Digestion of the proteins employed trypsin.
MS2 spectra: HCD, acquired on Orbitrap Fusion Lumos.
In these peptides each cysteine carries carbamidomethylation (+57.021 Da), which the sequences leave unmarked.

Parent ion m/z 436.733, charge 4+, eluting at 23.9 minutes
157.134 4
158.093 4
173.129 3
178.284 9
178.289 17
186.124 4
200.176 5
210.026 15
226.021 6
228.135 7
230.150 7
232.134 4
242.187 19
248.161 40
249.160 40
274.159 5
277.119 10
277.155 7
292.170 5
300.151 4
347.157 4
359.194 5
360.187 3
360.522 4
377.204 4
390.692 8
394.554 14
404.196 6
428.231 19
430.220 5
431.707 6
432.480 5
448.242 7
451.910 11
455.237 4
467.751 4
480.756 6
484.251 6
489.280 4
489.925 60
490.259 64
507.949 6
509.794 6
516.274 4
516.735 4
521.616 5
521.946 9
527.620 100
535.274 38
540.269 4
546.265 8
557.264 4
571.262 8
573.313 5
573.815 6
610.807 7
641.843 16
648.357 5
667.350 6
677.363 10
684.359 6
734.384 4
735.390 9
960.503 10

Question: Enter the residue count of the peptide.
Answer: Residues: 16.

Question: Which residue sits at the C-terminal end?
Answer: The residue is lysine (K).

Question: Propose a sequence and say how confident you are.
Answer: YINAHGKPQSISAETK (99%)

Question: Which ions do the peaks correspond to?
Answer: {"186.124": "int. GK", "228.135": "int. IN", "230.150": "y2-H2O", "248.161": "y2", "249.160": "a2", "277.155": "b2", "300.151": "b5(2+)", "359.194": "y3-H2O", "377.204": "y3", "428.231": "y12(3+)", "432.480": "precursor-NH3(4+)", "448.242": "y4", "451.910": "y13(3+)", "480.756": "y9(2+)", "489.925": "y14(3+)", "490.259": "y14(3+) M+1", "527.620": "y15(3+)", "535.274": "y5", "540.269": "b10-NH3(2+)", "573.313": "y11(2+)", "573.815": "y11(2+) M+1", "641.843": "y12(2+)", "648.357": "y6", "677.363": "y13(2+)", "684.359": "b13(2+)", "734.384": "y14(2+)", "735.390": "y7", "960.503": "y9"}

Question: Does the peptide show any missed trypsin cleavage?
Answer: There are none.

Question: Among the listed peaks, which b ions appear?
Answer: b2, b5 and b13.

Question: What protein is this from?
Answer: 4-alpha-glucanotransferase (malQ, P15977), residues 19 to 34.

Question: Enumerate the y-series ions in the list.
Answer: y2, y3, y4, y5, y6, y7, y9, y11, y12, y13, y14 and y15.